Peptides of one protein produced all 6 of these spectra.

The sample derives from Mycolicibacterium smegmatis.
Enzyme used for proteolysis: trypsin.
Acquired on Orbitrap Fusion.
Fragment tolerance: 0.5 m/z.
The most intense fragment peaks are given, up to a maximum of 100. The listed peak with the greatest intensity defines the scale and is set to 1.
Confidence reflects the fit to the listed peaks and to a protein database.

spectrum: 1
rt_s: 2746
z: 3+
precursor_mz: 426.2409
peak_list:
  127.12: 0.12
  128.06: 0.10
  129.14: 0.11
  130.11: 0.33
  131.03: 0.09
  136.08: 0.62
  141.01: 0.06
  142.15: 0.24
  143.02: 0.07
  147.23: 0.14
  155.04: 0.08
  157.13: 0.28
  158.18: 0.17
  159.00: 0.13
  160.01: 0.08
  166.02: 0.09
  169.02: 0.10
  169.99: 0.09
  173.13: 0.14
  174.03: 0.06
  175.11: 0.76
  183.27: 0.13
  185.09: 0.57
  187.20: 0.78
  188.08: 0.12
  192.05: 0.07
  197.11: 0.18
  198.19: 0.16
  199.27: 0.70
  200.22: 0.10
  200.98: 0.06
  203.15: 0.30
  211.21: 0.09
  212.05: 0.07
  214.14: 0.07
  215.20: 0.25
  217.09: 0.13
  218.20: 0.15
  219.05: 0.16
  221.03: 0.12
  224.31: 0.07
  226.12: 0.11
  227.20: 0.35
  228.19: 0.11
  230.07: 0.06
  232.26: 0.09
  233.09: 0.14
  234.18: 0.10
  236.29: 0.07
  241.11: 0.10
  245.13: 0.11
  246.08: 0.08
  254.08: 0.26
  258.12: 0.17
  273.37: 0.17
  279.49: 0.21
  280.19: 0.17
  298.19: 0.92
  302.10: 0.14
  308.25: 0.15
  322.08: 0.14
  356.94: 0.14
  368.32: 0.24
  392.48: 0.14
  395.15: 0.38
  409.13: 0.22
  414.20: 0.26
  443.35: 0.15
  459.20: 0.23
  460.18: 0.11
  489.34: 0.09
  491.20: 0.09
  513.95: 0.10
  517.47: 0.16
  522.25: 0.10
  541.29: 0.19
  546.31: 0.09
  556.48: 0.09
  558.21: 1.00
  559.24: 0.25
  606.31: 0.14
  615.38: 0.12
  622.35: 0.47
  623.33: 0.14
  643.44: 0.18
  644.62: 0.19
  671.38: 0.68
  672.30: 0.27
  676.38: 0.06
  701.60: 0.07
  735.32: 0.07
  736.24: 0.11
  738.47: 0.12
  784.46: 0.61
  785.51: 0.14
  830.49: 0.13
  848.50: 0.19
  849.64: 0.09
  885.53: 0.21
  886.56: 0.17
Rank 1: ILTTLLYHM[Oxidation]R
Match confidence: 0.98
Assignments:
136.08 → immonium Y
175.11 → y1
199.27 → a2
227.20 → b2
230.07 → y3++
322.08 → y2
368.32 → y5++
459.20 → y3
622.35 → y4
623.33 → y4 isotope
735.32 → y5
848.50 → y6
849.64 → y6 isotope

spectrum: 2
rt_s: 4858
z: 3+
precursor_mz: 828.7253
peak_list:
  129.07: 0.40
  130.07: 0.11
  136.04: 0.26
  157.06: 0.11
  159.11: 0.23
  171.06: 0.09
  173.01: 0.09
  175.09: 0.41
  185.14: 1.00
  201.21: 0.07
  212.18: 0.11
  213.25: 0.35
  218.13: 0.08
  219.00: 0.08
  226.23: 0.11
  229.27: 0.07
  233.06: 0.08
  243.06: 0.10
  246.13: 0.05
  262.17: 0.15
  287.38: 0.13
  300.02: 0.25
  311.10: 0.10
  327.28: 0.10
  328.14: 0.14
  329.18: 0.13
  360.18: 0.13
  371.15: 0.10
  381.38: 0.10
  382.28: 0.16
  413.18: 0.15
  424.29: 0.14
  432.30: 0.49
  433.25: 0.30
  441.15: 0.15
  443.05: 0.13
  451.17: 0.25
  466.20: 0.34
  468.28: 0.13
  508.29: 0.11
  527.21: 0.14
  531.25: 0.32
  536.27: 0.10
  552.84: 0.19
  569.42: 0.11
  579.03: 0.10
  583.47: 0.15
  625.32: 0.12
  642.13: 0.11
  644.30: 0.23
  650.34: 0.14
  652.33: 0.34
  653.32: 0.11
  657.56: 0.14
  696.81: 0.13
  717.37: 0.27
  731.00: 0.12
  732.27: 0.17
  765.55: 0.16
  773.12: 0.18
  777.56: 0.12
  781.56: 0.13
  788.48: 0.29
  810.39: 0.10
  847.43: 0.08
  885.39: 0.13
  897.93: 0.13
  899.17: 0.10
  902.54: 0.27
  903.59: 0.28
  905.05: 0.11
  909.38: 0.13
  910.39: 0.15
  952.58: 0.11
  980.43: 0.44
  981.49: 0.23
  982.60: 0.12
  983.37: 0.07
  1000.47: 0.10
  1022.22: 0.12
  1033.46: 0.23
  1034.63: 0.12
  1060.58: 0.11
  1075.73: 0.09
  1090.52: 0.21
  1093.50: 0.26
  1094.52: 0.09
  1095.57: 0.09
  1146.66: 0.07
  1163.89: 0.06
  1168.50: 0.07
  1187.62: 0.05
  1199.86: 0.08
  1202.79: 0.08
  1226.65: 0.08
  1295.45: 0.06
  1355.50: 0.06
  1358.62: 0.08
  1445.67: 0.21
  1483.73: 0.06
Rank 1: YDKTPNQGVGAEMIAEQWGFSR
Match confidence: 0.99
Assignments:
136.04 → immonium Y
157.06 → y1-H2O
159.11 → immonium W
175.09 → y1
262.17 → y2
360.18 → b6++
424.29 → b7++
466.20 → y4
508.29 → b4
531.25 → b10++
652.33 → y5
653.32 → y5 isotope
696.81 → b13++
788.48 → b15++
847.43 → b7
909.38 → y7
980.43 → y8
981.49 → y8 isotope
1060.58 → b10
1093.50 → y9
1094.52 → y9 isotope
1146.66 → b21-H2O++

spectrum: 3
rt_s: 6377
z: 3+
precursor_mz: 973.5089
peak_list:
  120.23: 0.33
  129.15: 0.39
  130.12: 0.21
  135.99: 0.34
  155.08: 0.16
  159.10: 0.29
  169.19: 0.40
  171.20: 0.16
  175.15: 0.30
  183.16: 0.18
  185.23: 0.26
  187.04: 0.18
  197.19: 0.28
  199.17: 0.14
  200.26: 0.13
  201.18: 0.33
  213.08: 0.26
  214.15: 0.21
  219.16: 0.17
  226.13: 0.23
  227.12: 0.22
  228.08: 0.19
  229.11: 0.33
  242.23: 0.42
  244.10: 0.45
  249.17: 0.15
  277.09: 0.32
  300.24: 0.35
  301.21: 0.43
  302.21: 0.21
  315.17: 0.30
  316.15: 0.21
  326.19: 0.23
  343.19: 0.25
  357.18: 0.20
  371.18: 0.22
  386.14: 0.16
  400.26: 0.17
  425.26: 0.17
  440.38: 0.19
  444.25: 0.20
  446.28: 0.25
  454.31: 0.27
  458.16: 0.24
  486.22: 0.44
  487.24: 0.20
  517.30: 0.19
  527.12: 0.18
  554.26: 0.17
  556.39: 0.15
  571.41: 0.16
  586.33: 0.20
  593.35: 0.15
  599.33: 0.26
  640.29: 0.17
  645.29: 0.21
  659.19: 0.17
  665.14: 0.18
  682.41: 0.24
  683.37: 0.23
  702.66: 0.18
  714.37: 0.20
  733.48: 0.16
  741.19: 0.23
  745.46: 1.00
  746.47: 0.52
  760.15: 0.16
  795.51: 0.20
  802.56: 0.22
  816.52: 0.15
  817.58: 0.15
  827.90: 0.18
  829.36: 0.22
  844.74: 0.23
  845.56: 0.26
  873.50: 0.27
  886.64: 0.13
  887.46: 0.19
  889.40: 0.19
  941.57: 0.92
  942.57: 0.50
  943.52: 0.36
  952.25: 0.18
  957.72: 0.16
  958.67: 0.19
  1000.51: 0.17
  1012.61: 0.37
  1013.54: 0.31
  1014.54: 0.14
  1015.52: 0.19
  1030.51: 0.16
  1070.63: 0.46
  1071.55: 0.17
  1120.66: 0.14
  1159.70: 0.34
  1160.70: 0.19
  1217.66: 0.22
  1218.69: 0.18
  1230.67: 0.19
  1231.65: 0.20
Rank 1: KSGLSLDQIGAFEVNEAFAPVPMAWLK
Match confidence: 0.99
Assignments:
120.23 → immonium F
129.15 → y1-H2O
159.10 → immonium W
199.17 → b2-NH3
242.23 → y2-H2O
446.28 → y3
517.30 → y4
586.33 → b6
745.46 → y6
746.47 → y6 isotope
941.57 → y8
1012.61 → y9
1070.63 → b11
1071.55 → b11 isotope
1159.70 → y10
1160.70 → y10 isotope
1217.66 → b12
1218.69 → b12 isotope
1230.67 → y11

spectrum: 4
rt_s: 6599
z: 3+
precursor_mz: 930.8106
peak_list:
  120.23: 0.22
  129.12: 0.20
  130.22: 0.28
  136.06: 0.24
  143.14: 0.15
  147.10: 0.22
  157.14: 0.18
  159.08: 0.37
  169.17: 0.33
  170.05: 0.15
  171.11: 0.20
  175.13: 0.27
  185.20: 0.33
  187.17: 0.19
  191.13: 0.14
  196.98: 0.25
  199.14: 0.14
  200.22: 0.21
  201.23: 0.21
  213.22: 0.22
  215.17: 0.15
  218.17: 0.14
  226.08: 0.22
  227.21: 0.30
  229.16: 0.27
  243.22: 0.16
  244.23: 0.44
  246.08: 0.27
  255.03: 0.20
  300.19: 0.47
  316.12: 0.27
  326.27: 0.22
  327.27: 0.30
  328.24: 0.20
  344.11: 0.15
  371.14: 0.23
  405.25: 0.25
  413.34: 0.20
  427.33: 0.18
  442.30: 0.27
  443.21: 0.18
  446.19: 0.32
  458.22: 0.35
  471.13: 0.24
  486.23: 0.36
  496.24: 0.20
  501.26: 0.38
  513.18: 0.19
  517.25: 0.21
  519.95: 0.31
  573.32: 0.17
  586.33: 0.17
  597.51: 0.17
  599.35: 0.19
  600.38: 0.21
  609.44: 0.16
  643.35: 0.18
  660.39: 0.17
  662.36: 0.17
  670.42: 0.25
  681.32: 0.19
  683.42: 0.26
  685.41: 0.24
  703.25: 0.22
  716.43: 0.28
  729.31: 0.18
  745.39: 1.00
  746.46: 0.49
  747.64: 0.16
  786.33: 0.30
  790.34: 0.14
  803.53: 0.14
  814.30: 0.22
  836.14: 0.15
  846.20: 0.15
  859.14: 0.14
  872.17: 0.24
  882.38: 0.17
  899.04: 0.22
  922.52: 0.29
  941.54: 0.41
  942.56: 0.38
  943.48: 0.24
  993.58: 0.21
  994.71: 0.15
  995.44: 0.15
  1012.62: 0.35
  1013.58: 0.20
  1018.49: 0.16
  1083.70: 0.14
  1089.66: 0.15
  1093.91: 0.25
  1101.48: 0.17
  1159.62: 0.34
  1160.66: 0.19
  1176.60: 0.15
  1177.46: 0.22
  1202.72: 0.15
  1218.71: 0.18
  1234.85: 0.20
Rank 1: SGLSLDQIGAFEVNEAFAPVPMAWLK
Match confidence: 0.99
Assignments:
129.12 → y1-H2O
147.10 → y1
159.08 → immonium W
446.19 → y3
458.22 → b5
517.25 → y4
573.32 → b6
716.43 → b14++
745.39 → y6
746.46 → y6 isotope
941.54 → y8
1012.62 → y9
1013.58 → y9 isotope
1159.62 → y10
1160.66 → y10 isotope

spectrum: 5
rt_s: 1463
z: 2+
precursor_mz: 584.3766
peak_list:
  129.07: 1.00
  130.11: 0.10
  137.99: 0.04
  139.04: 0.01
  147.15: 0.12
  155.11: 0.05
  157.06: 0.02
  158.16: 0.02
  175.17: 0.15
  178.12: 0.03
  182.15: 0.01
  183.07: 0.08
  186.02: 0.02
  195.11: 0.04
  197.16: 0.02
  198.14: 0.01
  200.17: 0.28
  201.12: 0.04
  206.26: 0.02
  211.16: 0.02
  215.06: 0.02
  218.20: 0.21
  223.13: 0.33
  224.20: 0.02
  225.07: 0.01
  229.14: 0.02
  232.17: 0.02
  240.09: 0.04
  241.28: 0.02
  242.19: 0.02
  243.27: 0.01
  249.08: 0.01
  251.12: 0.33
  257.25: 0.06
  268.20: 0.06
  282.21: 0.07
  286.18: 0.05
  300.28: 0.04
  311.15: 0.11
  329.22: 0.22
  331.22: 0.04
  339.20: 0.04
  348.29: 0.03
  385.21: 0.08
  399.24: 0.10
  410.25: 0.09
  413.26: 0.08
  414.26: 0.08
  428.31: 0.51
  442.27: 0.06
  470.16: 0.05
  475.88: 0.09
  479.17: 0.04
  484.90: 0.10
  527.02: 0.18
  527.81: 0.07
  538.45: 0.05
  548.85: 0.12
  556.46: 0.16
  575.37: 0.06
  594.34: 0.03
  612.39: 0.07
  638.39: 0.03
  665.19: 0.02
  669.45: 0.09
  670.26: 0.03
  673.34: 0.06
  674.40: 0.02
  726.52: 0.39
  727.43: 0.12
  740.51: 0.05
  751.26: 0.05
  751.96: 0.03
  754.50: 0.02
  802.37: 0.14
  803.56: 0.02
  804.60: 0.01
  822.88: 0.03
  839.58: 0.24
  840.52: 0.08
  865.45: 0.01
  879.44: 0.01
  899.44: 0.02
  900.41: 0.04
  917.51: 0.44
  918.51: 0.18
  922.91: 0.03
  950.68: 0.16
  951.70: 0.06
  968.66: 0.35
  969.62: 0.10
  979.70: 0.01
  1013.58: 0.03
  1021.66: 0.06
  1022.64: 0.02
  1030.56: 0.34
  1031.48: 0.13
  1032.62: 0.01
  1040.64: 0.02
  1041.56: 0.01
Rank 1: AKELGLKPIAK
Match confidence: 0.99
Assignments:
129.07 → y1-H2O
147.15 → y1
182.15 → b2-H2O
183.07 → b2-NH3
200.17 → b2
218.20 → y2
311.15 → b3-H2O
329.22 → b3
331.22 → y3
410.25 → y4-H2O or b8-H2O++
414.26 → a4
428.31 → y4
442.27 → b4
475.88 → b9++ or y9-H2O++
484.90 → y9++
538.45 → y5-H2O
548.85 → y10++
556.46 → y5
594.34 → b6-H2O
612.39 → b6
669.45 → y6
670.26 → y6 isotope
726.52 → y7
727.43 → y7 isotope
740.51 → b7
839.58 → y8
840.52 → y8 isotope
950.68 → b9
968.66 → y9
969.62 → y9 isotope
1021.66 → b10
1022.64 → b10 isotope

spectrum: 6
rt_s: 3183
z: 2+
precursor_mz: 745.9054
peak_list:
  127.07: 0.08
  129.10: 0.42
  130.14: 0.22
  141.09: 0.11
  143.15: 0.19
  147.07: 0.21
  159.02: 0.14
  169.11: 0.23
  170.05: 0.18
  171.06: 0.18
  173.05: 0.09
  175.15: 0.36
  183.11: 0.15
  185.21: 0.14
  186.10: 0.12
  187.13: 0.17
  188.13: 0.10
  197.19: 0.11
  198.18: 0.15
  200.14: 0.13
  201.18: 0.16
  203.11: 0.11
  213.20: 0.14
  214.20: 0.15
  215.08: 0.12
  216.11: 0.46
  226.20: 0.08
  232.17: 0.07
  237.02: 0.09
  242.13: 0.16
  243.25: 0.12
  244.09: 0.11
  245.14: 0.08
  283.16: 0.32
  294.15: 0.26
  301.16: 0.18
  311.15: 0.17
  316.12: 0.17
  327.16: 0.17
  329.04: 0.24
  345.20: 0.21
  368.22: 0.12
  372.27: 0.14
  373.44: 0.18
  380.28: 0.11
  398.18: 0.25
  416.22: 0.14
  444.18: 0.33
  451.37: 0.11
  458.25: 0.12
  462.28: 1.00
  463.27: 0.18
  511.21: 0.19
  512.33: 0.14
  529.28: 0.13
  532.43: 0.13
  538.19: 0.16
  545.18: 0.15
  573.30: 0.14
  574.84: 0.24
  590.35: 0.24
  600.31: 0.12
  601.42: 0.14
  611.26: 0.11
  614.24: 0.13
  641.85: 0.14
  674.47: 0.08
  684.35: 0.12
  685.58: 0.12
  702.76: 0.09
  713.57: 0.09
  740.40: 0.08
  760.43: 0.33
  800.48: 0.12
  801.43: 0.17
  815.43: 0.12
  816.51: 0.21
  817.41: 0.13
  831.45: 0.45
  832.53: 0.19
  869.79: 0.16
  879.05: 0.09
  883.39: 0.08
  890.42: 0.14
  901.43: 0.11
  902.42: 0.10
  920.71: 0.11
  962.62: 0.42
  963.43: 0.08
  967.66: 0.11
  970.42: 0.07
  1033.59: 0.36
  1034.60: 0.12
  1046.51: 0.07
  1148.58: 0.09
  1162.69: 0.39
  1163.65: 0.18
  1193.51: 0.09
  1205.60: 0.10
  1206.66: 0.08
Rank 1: GGTIEAMAGIKPAFK
Match confidence: 0.99
Assignments:
129.10 → y1-H2O
147.07 → y1
216.11 → b3
294.15 → y2
301.16 → a4
311.15 → b4-H2O
329.04 → b4
416.22 → y8++
444.18 → y4-H2O
458.25 → b5
462.28 → y4
463.27 → y4 isotope
511.21 → b6-H2O
529.28 → b6
590.35 → y5
760.43 → y7
831.45 → y8
832.53 → y8 isotope
883.39 → b10-H2O
901.43 → b10
962.62 → y9
963.43 → y9 isotope
1033.59 → y10
1034.60 → y10 isotope
1162.69 → y11
1163.65 → y11 isotope

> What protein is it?
Acyl-CoA dehydrogenase (MSMEG_5199, A0R2Q7).

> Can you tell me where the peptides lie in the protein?
YDKTPNQGVGAEMIAEQWGFSR (143-164), GGTIEAMAGIKPAFK (215-229), AKELGLKPIAK (257-267), KSGLSLDQIGAFEVNEAFAPVPMAWLK (295-321), SGLSLDQIGAFEVNEAFAPVPMAWLK (296-321), ILTTLLYHMR (350-359).

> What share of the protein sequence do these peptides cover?
Coverage by residue: 85 of 385 (22%).